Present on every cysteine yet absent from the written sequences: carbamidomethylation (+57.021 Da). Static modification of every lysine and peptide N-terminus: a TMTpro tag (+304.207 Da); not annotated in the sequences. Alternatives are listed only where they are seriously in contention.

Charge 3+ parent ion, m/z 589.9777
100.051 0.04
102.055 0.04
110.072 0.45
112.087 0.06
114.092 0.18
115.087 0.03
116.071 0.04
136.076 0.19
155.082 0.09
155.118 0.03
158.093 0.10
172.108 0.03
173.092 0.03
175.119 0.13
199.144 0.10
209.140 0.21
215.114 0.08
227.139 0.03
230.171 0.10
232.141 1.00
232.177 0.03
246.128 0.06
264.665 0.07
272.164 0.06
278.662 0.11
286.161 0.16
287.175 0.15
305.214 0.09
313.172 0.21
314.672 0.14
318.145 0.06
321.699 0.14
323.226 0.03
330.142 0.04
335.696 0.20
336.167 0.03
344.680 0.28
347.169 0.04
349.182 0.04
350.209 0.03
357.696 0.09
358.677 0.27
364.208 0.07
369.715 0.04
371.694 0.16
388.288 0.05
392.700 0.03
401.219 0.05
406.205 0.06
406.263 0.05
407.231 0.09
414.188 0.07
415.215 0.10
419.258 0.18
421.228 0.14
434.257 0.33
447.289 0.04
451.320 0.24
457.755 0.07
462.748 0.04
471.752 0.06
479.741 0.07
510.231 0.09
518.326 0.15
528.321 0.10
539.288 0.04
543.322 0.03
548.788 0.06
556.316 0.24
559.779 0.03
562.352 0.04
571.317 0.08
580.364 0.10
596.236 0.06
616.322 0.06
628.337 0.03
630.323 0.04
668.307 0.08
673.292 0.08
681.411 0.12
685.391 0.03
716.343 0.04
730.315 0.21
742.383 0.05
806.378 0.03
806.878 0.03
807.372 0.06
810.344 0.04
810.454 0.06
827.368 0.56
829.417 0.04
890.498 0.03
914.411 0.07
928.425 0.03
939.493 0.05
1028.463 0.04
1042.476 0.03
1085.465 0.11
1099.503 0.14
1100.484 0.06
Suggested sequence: NHCLEETEK
Reliability: firm
Modifications: only the fixed ones
Theoretical neutral mass: 1766.9118 Da
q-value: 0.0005
Fragment matches:
m/z 110.07: immonium H
m/z 358.68: b(3)++
m/z 451.32: y(1)
m/z 556.32: b(2)
m/z 419.26: b(1)
m/z 681.41: y(3)
m/z 278.66: b(2)++
m/z 580.36: y(2)
m/z 528.32: a(2)
m/z 415.22: b(4)++
m/z 305.21: tag ion
m/z 479.74: b(5)++
m/z 810.45: y(4)
m/z 939.49: y(5)
m/z 562.35: y(2)-H2O
m/z 102.06: immonium E
m/z 716.34: b(3)
m/z 539.29: b(2)-NH3

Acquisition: Biological source: Arabidopsis thaliana. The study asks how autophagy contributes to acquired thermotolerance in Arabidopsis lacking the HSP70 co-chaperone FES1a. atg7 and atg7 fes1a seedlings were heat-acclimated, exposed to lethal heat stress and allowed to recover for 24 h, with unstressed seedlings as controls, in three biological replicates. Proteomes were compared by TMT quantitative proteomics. The peptides come from proteins digested with trypsin. The instrument was Q Exactive HF, and the fragmentation method was HCD.